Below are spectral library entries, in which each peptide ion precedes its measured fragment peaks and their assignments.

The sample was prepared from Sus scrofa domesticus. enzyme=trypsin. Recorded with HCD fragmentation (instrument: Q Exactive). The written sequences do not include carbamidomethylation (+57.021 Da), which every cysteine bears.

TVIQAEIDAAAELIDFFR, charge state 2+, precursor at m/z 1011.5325
289.143[100]  284.188[65]  201.123[37] [b2]  1267.624[34] [y11]  173.128[32] [a2]  469.253[32] [y3]  1152.602[31] [y10]  1306.737[28]
1380.711[26] [y12]  653.873[26]  1580.786[22] [y14]  1509.755[21] [y13]  242.148[19] [int. IQ]  1081.561[18] [y9]  810.447[14] [y6]  175.118[14] [y1]
584.279[14] [y4]  729.314[12]  939.477[12]  1048.506[12]  200.102[11] [int. QA]  286.185[10]  329.145[10] [int. QAE]  588.291[10]
442.230[9] [int. IQAE]  341.217[9] [int. VIQ]  314.206[9] [b3]  999.554[8]  213.159[8] [int. VI]  147.101[8]  313.186[7] [int. IQA]  322.187[6] [y2]
697.367[6] [y5]  383.265[6]  185.164[6] [int. VI-CO]  1691.811[6] [y15-NH3]  940.492[6]  511.320[6]  511.251[4]  496.278[4] [b5-NH3]
314.171[4] [int. AEI]  261.127[3]  1209.689[3]  886.471[3]  811.461[3]  495.289[3] [b5-H2O]  513.305[3] [b5]  383.190[3]
197.128[3]  1289.708[3]  343.161[3] [int. AAAE]  155.070[3]  459.270[3]  1708.858[3] [y15]  684.357[3]  331.232[3]
183.148[3]  670.343[3]  227.174[2] [int. LI]  1491.733[2] [y13-H2O]  624.414[2]  305.160[2] [y2-NH3]  308.195[2]  225.123[2]
Reliability: 99%

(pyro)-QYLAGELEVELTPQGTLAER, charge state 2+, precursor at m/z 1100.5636
871.456[100] [y8]  459.221[57] [b4]  972.505[50] [y9]  645.281[47] [b6]  388.185[47] [b3]  1214.624[41] [y11]  516.243[37] [b5]  1085.585[30] [y10]
686.351[30]  1313.697[29] [y12]  445.207[27]  374.173[26]  258.107[25] [int. AGE]  758.366[22] [b7]  203.126[20]  175.118[18] [y1]
887.410[17] [b8]  1442.727[16] [y13]  303.136[14]  227.065[14]  1556.804[13]  187.095[12]  205.106[12]  371.192[11] [int. LAGE]
243.132[11] [int. EL]  429.197[11] [int. GELE]  573.266[7]  667.254[7]  854.449[6]  472.225[6]  298.138[6]  223.114[6]
500.228[6]  1555.814[5] [y14]  928.475[5]  462.238[5]  227.100[5]  300.151[5] [int. GEL]  341.218[5]  226.117[5] [int. PQ]
615.242[5]  384.220[5]  185.115[4]  375.195[4] [y3]  1425.757[4]  766.322[4]  360.190[4] [a3]  1013.416[4]
228.133[4]  190.053[4]  1444.720[4]  455.174[4]  960.378[4]  471.244[4] [y4-NH3]  617.289[3] [a6]  277.163[3]
186.087[3] [int. QG]  229.117[3] [int. EV]  644.306[3]  283.141[3]  215.136[3] [int. LT]  172.562[3]  326.134[3]  304.162[3] [y2]
Reliability: 99%